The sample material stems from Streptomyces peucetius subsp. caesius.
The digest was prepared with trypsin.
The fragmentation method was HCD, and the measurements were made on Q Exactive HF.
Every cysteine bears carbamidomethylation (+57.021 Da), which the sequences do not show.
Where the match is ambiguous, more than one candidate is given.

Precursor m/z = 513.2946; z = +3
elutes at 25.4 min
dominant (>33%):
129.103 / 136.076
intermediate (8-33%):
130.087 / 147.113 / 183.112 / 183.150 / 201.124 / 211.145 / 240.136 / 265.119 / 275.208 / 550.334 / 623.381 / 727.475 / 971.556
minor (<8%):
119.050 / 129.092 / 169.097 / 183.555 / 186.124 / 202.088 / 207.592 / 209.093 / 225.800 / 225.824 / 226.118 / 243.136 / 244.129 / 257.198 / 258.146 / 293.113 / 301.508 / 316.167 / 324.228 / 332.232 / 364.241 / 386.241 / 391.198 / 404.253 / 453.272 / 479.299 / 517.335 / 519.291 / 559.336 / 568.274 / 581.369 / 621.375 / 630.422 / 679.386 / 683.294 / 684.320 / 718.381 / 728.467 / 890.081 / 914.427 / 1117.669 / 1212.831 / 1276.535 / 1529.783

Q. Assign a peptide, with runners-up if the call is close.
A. YEKFDKPLIEKK
Reliability: firm

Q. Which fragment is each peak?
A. 129.103 [y(1)-H2O]; 130.087 [y(1)-NH3]; 136.076 [imm(Y)]; 147.113 [y(1)]; 183.150 [internal-PL-CO]; 211.145 [internal-PL]; 240.136 [internal-EK-H2O]; 243.136 [internal-IE]; 244.129 [internal-DK]; 257.198 [y(2)-H2O]; 258.146 [internal-EK]; 265.119 [a(2)]; 275.208 [y(2)]; 293.113 [b(2)]; 324.228 [internal-PLI]; 364.241 [y(6) 2+]; 386.241 [y(3)-H2O]; 391.198 [internal-KFD]; 404.253 [y(3)]; 453.272 [internal-PLIE]; 517.335 [y(4)]; 519.291 [internal-KFDK]; 550.334 [y(9)-H2O 2+]; 559.336 [y(9) 2+]; 568.274 [b(4)]; 581.369 [internal-PLIEK]; 623.381 [y(10) 2+]; 630.422 [y(5)]; 679.386 [y(11)-NH3 2+]; 683.294 [b(5)]; 727.475 [y(6)]; 1117.669 [y(9)]

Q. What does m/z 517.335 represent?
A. At m/z 517.335: y(4), corresponding to the last 4 residues (IEKK), charge 1+.

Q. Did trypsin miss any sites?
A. The peptide has 2, after K3 and K11.